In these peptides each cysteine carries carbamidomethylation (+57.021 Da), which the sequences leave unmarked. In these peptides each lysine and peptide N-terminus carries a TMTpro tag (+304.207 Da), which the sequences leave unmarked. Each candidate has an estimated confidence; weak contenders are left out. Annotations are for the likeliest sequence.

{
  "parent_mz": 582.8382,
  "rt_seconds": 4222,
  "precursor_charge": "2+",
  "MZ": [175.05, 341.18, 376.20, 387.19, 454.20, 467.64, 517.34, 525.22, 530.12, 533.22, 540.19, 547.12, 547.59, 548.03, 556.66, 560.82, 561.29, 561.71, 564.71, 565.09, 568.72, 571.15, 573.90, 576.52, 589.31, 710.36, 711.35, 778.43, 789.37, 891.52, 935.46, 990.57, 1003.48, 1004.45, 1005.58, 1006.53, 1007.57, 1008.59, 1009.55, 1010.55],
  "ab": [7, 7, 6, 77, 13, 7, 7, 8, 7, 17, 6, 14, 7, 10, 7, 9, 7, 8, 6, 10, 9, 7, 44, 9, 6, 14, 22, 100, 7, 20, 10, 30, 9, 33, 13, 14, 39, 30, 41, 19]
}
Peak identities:
y1	175.05
b1	376.20
y3	387.19
precursor-H2O++	573.90
b4	778.43
y6	789.37
b5	891.52
b6	990.57
Best hit: ATWDLVR
Confidence: 0.85
PTMs: only the fixed ones
Chemical formula: C47[13C]7H86N12[15N]2O14
Precursor error: -0.4 ppm
Matched intensity: 41%
Bonds covered: 4 of 6
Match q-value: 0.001
From protein: ABC-type xenobiotic transporter (KY5_1850, A0A291Q5Q5)
Residues: 169-175
Taxon: Streptomyces formicae

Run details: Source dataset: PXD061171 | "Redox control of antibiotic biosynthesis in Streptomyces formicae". Sample: Streptomyces formicae. Recorded for this sample: material: whole-cell biomass; medium: SFM agar; time: 5 days growth. Protein cleavage by trypsin. Instrument: Orbitrap Eclipse; fragmentation: CID. MS2 resolution: low (0.5 m/z tolerance).